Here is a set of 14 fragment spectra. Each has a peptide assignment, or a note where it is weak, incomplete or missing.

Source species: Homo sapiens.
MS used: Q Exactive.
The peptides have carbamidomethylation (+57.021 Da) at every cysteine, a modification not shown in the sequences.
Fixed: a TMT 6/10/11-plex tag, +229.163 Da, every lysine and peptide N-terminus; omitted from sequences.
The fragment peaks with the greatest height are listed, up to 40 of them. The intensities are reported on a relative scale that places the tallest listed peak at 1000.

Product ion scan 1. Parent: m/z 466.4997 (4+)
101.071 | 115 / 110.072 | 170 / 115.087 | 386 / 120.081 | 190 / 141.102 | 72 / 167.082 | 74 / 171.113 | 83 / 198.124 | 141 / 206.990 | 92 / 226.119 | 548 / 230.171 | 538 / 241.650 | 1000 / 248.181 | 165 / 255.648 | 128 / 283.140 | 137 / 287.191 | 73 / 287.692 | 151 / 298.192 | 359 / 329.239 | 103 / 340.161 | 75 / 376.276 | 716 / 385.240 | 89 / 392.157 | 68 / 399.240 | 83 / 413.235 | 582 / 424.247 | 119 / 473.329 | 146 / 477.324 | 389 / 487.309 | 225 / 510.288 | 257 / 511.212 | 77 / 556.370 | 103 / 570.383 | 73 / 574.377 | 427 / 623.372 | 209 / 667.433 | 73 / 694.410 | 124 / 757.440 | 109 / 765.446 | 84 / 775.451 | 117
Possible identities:
#1 GGS(ph)PLAAPQGGSPTK, high, 99%
Intensity explained: 49% | Species: Homo sapiens | Order not shown by the fragments: G2-S3, P4-Q9, G10-S12
Ion assignments: 376.276 y1, 477.324 y2, 574.377 y3, 287.692 y3^2, 775.451 y6, 287.191 b1, 511.212 b3, 556.370 y3-H2O, 757.440 y6-H2O, 413.235 b3-H3PO4, 510.288 b4-H3PO4, 623.372 b5-H3PO4, 694.410 b6-H3PO4, 765.446 b7-H3PO4, 283.140 int(PQG), 340.161 int(PQGG), 101.071 immonium Q, 230.171 intact tag

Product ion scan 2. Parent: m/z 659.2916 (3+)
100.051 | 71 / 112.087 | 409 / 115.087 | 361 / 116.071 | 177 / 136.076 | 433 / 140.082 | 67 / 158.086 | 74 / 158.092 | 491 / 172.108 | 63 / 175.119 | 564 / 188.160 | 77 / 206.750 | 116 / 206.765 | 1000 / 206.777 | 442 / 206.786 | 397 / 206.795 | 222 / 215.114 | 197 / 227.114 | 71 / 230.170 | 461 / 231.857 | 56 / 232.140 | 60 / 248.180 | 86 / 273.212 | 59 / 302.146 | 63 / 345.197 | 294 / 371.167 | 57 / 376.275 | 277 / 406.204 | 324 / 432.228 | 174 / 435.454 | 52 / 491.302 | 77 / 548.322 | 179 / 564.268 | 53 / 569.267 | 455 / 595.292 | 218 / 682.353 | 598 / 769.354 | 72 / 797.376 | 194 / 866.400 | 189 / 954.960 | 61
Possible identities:
#1 DSYSSSRS(ph)DLYSSGR, medium, 65%
#2 DSYSS(ph)SRSDLYSSGR, very low, 10%
#3 DSYSSS(ph)RSDLYSSGR, very low, 10%
#4 DSYS(ph)SSRSDLYSSGR, very low, 10%
Species: Homo sapiens
Ion assignments, taking the likeliest candidate: 175.119 y1, 232.140 y2, 406.204 y4, 569.267 y5, 682.353 y6, 797.376 y7, 345.197 b1, 432.228 b2, 595.292 b3, 769.354 b5, 158.092 y1-NH3, 215.114 y2-NH3, 302.146 y3-NH3, 866.400 y8-H3PO4, 112.087 immonium R-NH3, 136.076 immonium Y, 230.170 intact tag

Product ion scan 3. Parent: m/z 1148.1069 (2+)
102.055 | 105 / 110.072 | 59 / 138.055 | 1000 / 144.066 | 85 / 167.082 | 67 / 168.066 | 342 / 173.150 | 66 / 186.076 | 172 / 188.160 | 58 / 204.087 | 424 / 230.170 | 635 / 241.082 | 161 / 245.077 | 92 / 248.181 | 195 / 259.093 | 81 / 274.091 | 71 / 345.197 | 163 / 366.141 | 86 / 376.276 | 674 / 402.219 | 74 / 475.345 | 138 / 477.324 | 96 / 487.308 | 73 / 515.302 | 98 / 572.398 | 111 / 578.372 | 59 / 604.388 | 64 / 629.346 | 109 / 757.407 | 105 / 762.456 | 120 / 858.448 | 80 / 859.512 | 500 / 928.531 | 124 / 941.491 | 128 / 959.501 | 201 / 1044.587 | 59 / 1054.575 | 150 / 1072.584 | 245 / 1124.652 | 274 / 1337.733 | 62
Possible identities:
#1 DGLNQTTIPVS(ph)PPSTTK selected as M+1, high, 99%
Intensity explained: 54% | Species: Homo sapiens | Order not shown by the fragments: P9-S11, P13-S14
Ion assignments: 376.276 y1, 477.324 y2, 578.372 y3, 762.456 y5, 859.512 y6, 345.197 b1, 402.219 b2, 515.302 b3, 629.346 b4, 757.407 b5, 858.448 b6, 959.501 b7, 1072.584 b8, 928.531 y7-H3PO4, 1124.652 y9-H3PO4, 941.491 b7-H2O, 1054.575 b8-H2O, 1337.733 b11-H3PO4, 487.308 a3, 1044.587 a8, 230.170 intact tag

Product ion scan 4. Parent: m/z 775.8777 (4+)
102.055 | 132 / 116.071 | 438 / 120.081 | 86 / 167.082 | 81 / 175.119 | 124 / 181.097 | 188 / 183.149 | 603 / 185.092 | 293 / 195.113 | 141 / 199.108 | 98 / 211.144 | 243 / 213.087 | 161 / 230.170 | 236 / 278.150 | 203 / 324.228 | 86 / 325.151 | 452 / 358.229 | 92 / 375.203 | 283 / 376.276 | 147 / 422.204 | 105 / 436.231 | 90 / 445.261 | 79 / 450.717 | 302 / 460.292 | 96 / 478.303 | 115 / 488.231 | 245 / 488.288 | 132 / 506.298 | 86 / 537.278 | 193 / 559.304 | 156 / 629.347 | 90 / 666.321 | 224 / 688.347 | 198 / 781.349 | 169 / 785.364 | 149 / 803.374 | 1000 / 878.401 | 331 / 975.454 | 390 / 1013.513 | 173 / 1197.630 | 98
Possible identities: unidentified

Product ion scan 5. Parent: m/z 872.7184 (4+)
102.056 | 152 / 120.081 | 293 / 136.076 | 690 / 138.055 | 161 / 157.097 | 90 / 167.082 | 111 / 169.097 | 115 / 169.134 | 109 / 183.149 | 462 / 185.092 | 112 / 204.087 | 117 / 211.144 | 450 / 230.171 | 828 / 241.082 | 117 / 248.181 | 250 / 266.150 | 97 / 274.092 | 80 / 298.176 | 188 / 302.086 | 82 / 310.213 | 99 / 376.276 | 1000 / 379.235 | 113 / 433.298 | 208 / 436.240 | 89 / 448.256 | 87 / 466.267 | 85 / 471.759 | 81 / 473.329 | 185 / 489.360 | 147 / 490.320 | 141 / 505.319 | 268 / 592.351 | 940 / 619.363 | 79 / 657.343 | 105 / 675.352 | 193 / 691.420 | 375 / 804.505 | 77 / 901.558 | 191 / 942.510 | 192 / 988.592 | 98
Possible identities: no reliable match

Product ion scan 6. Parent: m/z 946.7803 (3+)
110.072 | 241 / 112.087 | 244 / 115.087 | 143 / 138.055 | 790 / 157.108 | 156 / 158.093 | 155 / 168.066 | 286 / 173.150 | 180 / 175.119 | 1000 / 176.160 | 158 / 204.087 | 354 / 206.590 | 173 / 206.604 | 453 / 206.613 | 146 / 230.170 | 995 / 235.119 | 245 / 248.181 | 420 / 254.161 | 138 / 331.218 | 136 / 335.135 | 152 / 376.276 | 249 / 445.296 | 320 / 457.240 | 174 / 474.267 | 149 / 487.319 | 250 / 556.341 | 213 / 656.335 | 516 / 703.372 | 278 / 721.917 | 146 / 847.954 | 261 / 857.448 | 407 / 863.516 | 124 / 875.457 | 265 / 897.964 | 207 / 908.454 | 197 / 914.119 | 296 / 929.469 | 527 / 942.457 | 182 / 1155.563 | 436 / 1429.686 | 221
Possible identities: no reliable match

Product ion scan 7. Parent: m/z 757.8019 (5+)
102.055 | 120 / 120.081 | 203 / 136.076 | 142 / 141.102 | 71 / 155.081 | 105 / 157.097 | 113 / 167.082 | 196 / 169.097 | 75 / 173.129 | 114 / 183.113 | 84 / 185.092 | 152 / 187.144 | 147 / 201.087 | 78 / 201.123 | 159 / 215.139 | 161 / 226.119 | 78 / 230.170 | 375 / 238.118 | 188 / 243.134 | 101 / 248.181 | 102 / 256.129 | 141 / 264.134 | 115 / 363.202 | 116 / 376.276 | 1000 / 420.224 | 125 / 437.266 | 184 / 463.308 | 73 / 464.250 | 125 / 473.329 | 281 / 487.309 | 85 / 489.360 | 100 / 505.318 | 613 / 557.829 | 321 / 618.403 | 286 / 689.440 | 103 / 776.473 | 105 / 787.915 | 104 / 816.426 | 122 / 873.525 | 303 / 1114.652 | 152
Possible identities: unidentified

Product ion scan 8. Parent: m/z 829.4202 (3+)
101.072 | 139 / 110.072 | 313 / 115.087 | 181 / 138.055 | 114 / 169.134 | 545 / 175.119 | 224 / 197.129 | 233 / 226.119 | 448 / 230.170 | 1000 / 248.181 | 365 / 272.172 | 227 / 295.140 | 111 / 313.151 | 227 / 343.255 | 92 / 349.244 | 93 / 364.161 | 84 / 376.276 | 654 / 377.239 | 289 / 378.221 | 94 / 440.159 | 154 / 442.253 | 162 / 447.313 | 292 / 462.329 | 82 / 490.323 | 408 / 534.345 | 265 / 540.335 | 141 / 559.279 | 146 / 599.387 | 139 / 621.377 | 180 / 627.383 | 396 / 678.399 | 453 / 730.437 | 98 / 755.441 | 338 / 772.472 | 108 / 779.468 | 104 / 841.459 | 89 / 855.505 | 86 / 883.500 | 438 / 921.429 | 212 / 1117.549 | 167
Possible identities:
#1 FIHQQPQSSSPVY(ph)GSSAK, medium, 75%
#2 FIHQQPQSSS(ph)PVYGSSAK, very low, 15%
Species: Homo sapiens
Ion assignments, taking the likeliest candidate: 376.276 y1, 447.313 y2, 534.345 y3, 621.377 y4, 678.399 y5, 921.429 y6, 1117.549 y8, 559.279 y8^2, 377.239 b1, 490.323 b2, 627.383 b3, 755.441 b4, 378.221 b4^2, 883.500 b5, 442.253 b5^2, 349.244 a1, 462.329 a2, 599.387 a3, 855.505 a5, 169.134 int(PV-CO), 197.129 int(PV), 226.119 int(QP), 295.140 int(PQS-H2O), 313.151 int(PQS), 440.159 int(PVY(ph)), 101.072 immonium Q, 110.072 immonium H, 230.170 intact tag

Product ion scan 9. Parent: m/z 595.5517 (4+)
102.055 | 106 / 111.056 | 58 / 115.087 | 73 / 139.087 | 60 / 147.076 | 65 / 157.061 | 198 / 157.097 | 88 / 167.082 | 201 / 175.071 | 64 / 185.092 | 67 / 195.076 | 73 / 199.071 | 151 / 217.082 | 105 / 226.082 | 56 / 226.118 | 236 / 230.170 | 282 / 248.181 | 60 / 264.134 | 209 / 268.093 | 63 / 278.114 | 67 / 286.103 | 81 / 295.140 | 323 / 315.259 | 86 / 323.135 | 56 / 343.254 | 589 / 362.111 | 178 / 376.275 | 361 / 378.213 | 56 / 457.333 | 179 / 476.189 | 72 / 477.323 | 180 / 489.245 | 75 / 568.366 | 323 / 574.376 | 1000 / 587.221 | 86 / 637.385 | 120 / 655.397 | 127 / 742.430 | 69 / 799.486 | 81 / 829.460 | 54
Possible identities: no peptide assigned

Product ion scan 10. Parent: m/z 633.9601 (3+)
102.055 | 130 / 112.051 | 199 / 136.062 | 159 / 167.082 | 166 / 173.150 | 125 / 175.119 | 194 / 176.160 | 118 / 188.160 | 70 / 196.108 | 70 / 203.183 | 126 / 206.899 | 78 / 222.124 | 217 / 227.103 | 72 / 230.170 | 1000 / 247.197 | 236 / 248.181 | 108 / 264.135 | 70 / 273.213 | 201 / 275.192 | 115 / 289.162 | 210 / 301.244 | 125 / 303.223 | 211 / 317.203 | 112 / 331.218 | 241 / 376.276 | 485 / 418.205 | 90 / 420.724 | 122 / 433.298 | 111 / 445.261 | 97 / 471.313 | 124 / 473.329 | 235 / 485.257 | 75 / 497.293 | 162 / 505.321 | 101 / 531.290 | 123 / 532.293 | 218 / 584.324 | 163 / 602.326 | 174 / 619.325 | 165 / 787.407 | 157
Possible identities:
#1 SQSSTS(ph)PEGQALENR, fairly high, 90%
#2 SQSST(ph)SPEGQALENR, very low, 10%
Intensity explained: 38% | Species: Homo sapiens | Order not shown by the fragments: T5-E8, G9-Q10
Ion assignments, taking the likeliest candidate: 175.119 y1, 289.162 y2, 418.205 y3, 531.290 y4, 602.326 y5, 787.407 y7, 317.203 b1, 445.261 b2, 532.293 b3, 619.325 b4, 102.055 immonium E, 230.170 intact tag

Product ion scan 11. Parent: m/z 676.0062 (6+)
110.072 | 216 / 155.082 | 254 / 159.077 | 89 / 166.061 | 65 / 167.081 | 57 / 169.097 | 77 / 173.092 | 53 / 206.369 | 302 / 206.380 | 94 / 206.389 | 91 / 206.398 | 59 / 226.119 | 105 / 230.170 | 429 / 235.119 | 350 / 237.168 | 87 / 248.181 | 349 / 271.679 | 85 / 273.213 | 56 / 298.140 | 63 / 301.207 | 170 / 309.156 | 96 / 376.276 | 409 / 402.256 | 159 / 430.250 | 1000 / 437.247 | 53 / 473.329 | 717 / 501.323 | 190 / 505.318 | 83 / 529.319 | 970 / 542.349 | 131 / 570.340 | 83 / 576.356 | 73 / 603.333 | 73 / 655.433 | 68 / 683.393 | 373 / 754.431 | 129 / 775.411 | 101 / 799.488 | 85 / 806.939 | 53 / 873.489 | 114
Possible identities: no reliable match

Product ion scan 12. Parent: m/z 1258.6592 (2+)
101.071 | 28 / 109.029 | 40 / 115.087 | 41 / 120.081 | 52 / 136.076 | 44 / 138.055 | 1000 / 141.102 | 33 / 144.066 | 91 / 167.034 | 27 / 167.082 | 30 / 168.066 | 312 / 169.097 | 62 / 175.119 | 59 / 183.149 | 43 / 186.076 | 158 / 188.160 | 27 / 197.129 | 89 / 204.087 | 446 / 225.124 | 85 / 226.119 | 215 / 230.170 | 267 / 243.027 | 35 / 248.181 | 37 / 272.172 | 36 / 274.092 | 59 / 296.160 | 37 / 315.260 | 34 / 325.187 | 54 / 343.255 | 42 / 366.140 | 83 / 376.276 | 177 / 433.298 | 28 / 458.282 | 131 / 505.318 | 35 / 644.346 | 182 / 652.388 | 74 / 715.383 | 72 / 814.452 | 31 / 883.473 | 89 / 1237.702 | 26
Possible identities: unassigned

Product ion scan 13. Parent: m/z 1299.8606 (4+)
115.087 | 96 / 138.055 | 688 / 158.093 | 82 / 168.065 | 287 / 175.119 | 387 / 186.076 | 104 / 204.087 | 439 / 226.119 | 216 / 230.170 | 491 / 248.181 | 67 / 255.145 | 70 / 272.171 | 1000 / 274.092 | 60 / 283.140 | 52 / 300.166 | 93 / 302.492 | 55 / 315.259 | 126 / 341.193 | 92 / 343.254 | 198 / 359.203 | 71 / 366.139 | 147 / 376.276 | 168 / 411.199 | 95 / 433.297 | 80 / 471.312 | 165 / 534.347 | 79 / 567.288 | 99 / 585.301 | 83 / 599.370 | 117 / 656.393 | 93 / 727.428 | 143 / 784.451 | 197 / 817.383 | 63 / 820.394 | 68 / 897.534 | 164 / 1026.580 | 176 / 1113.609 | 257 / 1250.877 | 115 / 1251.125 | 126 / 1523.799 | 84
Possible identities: none found

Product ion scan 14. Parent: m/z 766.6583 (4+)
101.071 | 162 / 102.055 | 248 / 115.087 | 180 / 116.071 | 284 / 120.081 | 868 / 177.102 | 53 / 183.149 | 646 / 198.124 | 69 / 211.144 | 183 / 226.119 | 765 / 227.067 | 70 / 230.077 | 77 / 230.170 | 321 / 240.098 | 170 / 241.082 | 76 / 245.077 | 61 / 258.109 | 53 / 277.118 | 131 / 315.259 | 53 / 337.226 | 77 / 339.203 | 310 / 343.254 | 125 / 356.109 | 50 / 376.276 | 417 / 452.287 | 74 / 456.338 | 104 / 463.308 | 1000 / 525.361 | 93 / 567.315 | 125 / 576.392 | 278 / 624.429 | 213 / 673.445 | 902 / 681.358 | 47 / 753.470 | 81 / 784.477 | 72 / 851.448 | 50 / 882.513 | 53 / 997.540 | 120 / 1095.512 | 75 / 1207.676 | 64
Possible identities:
#1 IIS(ph)VEEDPLPQLLDGGFEQPLSK selected as M+1, high, 99%
Intensity explained: 92% | Species: Homo sapiens | Order not shown by the fragments: S3-E5, E6-D7, P8-Q19
Ion assignments: 376.276 y1, 463.308 y2, 576.392 y3, 673.445 y4, 337.226 y4^2, 343.254 b1, 456.338 b2, 851.448 b5, 1095.512 b7, 784.477 y5-NH3, 525.361 b3-H3PO4, 624.429 b4-H3PO4, 753.470 b5-H3PO4, 882.513 b6-H3PO4, 997.540 b7-H3PO4, 1207.676 b9-H3PO4, 315.259 a1, 183.149 int(PL-CO), 198.124 int(PQ-CO), 211.144 int(PL), 226.119 int(PQ), 227.067 int(ED-H2O), 230.077 int(DGG), 240.098 int(EQ-H2O), 245.077 int(ED), 258.109 int(EQ), 277.118 int(FE), 339.203 int(LPQ), 452.287 int(LPQL), 567.315 int(PQLLD), 101.071 immonium Q, 102.055 immonium E, 120.081 immonium F, 230.170 intact tag